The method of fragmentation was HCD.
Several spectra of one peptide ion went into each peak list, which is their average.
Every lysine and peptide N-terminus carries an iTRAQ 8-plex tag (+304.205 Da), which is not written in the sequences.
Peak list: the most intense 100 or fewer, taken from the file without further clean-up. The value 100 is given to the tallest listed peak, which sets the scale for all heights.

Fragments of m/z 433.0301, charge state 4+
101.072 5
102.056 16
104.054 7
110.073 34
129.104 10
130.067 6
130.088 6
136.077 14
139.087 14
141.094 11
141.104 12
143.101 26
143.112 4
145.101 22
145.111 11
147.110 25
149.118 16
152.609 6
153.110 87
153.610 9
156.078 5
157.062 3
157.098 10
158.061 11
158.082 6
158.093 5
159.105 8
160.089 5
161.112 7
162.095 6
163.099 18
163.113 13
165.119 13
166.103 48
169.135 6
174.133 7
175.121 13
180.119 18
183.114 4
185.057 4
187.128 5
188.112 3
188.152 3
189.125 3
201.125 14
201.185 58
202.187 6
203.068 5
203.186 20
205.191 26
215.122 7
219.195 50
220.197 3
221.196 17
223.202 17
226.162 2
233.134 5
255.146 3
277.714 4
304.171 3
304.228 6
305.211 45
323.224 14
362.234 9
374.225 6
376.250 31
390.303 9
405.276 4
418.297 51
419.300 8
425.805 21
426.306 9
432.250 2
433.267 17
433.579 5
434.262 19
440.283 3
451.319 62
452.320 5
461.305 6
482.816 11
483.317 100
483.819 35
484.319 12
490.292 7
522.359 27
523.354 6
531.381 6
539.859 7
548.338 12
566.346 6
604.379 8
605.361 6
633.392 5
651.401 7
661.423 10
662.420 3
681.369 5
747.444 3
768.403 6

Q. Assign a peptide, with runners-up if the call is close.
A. IKDIEAK [high]

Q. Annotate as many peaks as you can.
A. 102.056 Imm-E, 226.162 y1(2+), 305.211 whole tag, 390.303 a1, 418.297 b1, 419.300 b1 13C, 425.805 b2(2+), 426.306 b2(2+) 13C, 451.319 y1, 452.320 y1 13C, 483.317 b3(2+), 483.819 b3(2+) 13C, 484.319 b3(2+) 13C2, 522.359 y2, 523.354 y2 13C, 539.859 b4(2+), 604.379 b5(2+), 633.392 y3-H2O, 651.401 y3, 661.423 internal-KDI, 662.420 internal-KDI 13C

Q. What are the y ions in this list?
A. y1, y2 and y3.

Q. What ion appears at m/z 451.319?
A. The ion y1 gives the peak at m/z 451.319; it corresponds to the last residue (K), charge 1+.

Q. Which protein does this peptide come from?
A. Transcription elongation factor GreA (greA, P0A6W5), residues 62 to 68.

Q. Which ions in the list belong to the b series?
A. b1, b2, b3, b4 and b5.